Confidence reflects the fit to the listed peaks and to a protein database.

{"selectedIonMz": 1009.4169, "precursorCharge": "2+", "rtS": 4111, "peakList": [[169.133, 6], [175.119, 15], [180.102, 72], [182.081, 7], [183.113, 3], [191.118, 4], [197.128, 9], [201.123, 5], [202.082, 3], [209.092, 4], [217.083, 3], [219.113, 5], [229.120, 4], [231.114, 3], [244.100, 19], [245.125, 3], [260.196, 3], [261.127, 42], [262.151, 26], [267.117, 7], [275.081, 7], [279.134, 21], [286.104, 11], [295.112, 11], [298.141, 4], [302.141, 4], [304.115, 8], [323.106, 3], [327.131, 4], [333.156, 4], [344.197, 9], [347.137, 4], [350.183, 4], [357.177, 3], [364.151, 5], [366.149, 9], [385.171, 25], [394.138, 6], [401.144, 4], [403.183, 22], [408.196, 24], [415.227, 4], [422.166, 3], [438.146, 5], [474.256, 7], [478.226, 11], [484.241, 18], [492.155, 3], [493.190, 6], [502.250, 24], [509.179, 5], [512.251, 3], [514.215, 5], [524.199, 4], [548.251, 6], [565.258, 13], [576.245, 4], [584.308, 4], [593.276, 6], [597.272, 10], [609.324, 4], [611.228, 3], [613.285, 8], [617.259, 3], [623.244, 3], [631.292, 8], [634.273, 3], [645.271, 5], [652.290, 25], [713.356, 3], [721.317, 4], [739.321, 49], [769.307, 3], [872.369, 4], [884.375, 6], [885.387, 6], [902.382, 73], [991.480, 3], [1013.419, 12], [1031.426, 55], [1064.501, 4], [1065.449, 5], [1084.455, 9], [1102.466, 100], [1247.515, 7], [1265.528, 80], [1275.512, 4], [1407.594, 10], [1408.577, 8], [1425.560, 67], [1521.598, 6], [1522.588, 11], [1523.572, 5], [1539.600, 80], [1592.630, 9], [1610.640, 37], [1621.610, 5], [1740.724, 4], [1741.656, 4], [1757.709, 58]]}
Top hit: LM[+15.9949]FANC[+57.0215]YAEYSSSSESR (prob. 99%)
Modified residues: oxidation on M2 and carbamidomethylation on C6; Chemical formula: C84H124N22O32S2; Precursor error: -0.0 ppm; Explained intensity: 69%; From protein: Uncharacterized protein (g.24524, A0A1B6FXI1); Location: 202-218; Order taken from the database: L1-M2, S14-E15
Matched peaks: 1102.466 [y10]; 1539.600 [y13]; 1265.528 [y11]; 902.382 [y8]; 1425.560 [y12]; 1757.709 [y15]; 1031.426 [y9]; 739.321 [y7]; 261.127 [b2]; 1610.640 [y14]; 262.151 [y2]; 652.290 [y6]; 408.196 [b3]; 175.119 [y1]; 565.258 [y5]; 1013.419 [y9-H2O]; 295.112 [M[+15.9949]F internal]; 1522.588 [b13-H2O]; 478.226 [y4]; 286.104 [SSE-H2O internal]; 197.128 [b2-CH4SO]; 344.197 [b3-CH4SO]; 1592.630 [y14-H2O]; 1084.455 [y10-H2O]; 366.149 [M[+15.9949]FA internal]; 304.115 [SSE internal]; 267.117 [M[+15.9949]F-CO internal]; 1247.515 [y11-H2O]; 275.081 [NC[+57.0215] internal]; 593.276 [b5]; 884.375 [y8-H2O]; 1521.598 [y13-H2O]; 493.190 [FANC[+57.0215] internal]; 1523.572 [b13-NH3]; 438.146 [NC[+57.0215]Y internal]; 364.151 [YAE internal]; 219.113 [FA internal]; 509.179 [ANC[+57.0215]Y internal]; 333.156 [FAN internal]; 576.245 [b5-NH3]; 721.317 [y7-H2O]; 191.118 [FA-CO internal]; 245.125 [y2-NH3]; 217.083 [SE internal]

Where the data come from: Conditions of this sample: organism: Cuerna striata; material: spermatostyles (pooled from several males); extract: SDS-PAGE gel slice, in-gel tryptic digest; fraction: gel slice 3. For digestion, trypsin was used. Analysis was carried out on Orbitrap Fusion Lumos.